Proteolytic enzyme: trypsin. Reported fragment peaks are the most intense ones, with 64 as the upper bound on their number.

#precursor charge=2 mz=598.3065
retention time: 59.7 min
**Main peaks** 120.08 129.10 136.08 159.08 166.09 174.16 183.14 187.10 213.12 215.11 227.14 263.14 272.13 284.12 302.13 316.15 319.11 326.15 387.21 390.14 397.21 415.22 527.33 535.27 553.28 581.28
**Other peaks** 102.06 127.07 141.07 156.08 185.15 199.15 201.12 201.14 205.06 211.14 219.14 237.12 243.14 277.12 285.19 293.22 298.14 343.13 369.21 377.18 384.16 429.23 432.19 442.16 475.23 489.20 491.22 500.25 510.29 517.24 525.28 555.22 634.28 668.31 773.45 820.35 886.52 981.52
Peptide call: VDSIIIGGGM(ox)AF, probability 50%; VDSLIIGGGM(ox)AF, probability 50%
Measured neutral mass: 1194.598 Da
Marked peaks, taking the likeliest candidate:
120.08,immonium F
166.09,y1
237.12,y2
284.12,b3-H2O
302.13,b3
319.11,int. GGGM(ox)
377.18,y4-CH4SO
384.16,y3
397.21,b4-H2O
415.22,b4
429.23,int. DSII
491.22,y6-CH4SO
510.29,b5-H2O
555.22,y6
668.31,y7
981.52,y10